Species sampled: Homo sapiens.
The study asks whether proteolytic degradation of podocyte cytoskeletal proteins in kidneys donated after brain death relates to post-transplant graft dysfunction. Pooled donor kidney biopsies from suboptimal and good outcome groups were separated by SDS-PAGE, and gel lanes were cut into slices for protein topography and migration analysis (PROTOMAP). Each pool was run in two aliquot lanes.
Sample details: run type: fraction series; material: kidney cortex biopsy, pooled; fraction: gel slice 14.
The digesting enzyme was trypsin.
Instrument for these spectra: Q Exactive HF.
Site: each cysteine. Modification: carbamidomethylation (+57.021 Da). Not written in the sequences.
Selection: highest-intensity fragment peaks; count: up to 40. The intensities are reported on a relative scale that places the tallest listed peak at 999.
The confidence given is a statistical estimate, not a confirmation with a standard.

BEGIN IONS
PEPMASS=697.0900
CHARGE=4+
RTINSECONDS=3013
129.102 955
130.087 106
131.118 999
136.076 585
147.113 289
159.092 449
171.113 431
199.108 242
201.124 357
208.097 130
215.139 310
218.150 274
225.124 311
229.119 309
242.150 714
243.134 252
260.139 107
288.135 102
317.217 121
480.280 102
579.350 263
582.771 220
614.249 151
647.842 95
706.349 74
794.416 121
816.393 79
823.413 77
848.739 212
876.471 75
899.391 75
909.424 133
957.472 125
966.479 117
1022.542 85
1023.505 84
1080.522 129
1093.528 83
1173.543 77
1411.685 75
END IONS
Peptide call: LQPTWNDLGDKYNSMEDAKVYVAK
Match probability: 99%
Mods: none
Chemical formula: C124H189N31O40S
Mass error: -4.3 ppm
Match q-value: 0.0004
Organism: Homo sapiens
Precursor neutral mass: 2784.331 Da
Assigned peaks: y1-H2O at 129.102, y1-NH3 at 130.087, imm(Y) at 136.076, y1 at 147.113, imm(W) at 159.092, internal-LG at 171.113, internal-PT at 199.108, y2-NH3 at 201.124, y2 at 218.150, b2-NH3 at 225.124, internal-DL at 229.119, b2 at 242.150, internal-TW-CO at 260.139, internal-TW at 288.135, y3 at 317.217, y4 at 480.280, y5 at 579.350, y21+++ at 816.393, y14++ at 823.413, y22+++ at 848.739, y8-NH3 at 876.471, y16++ at 909.424, y17-NH3++ at 957.472, y9 at 1022.542, y18++ at 1023.505, y19++ at 1080.522, y20++ at 1173.543